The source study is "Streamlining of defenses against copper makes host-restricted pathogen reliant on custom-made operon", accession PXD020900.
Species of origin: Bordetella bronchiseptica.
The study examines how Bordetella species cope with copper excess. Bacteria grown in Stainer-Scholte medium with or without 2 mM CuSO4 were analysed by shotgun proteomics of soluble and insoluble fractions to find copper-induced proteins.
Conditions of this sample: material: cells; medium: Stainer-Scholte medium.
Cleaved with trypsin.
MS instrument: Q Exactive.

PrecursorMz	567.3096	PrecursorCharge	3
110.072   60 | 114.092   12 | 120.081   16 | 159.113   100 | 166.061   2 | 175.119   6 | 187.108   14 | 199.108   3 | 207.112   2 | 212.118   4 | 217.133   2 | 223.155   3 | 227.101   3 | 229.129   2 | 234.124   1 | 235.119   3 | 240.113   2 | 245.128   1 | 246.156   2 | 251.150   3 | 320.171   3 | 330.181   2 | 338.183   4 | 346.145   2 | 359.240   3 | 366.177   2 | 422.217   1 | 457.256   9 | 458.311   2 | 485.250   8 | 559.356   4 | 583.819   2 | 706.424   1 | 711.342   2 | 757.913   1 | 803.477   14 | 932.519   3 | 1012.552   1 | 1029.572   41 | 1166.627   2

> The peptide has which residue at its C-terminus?
It is arginine (R).

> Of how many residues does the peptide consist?
15 residues in total.

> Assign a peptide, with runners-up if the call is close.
{"SVFSIHPEPFTVLAR": 0.99}

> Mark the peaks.
110.072 is H immonium, 120.081 is F immonium, 159.113 is a2, 175.119 is y1, 187.108 is b2, 199.108 is PE-CO internal, 217.133 is PF-CO internal, 223.155 is IH-CO internal, 227.101 is PE internal, 229.129 is y2-NH3, 235.119 is HP internal, 245.128 is PF internal, 246.156 is y2, 251.150 is IH internal, 320.171 is SIH-H2O internal, 338.183 is SIH internal, 359.240 is y3, 458.311 is y4, 485.250 is FSIH internal, 559.356 is y5, 583.819 is y10++, 706.424 is y6, 803.477 is y7, 932.519 is y8, 1012.552 is y9-NH3, 1029.572 is y9, 1166.627 is y10

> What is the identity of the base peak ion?
m/z 159.113 is identified as a2, representing the first 2 residues (SV), charge 1+, minus CO.

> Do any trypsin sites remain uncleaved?
None.

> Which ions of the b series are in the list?
b2.